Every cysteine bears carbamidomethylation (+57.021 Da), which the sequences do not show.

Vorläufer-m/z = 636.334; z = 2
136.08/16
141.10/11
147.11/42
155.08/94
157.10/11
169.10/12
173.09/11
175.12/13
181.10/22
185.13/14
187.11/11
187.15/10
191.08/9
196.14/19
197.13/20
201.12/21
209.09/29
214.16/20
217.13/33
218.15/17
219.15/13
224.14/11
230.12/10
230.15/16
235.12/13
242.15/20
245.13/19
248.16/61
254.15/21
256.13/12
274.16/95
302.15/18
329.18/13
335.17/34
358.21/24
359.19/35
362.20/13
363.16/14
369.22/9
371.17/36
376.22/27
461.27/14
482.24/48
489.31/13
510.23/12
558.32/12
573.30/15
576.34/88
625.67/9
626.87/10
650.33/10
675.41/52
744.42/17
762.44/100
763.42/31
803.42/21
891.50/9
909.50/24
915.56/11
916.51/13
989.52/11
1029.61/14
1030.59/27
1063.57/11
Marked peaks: y1 (147.11); internal PG (155.08); internal SV-H2O (169.10); a2 (181.10); internal SV (187.11); b2-H2O (191.08); internal SL (201.12); b2 (209.09); internal LQ-CO (214.16); internal PF-CO (217.13); internal QT (230.12); y2-H2O (230.15); internal LQ (242.15); internal PF (245.13); y2 (248.16); internal GPF (302.15); internal SLQ (329.18); a4 (335.17); y3-H2O (358.21); y3-NH3 (359.19); b4 (363.16); y3 (376.22); a5 (482.24); y4 (489.31); b5 (510.23); y5-H2O (558.32); y5 (576.34); y6 (675.41); y7-H2O (744.42); y7 (762.44); y8-H2O (891.50); y8 (909.50); y9-NH3 (989.52); y10 (1063.57)
Top hit: (-17.03)-QPGPFSVSLQTK
Confidence: 0.99
Modifications: cyclisation to pyroglutamate on the N-terminus; Theoretical neutral mass: 1270.6558 Da; Explained intensity: 64%; Bond coverage: 9 of 11; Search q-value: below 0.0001

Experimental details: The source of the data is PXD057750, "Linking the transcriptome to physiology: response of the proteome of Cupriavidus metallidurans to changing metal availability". The origin of the sample is Cupriavidus metallidurans CH34. Experimental condition: medium: Tris-buffered mineral salt medium with sodium gluconate. Peptides were produced with trypsin as the protease. Fragment spectra were generated by HCD and measured on Orbitrap Exploris 480.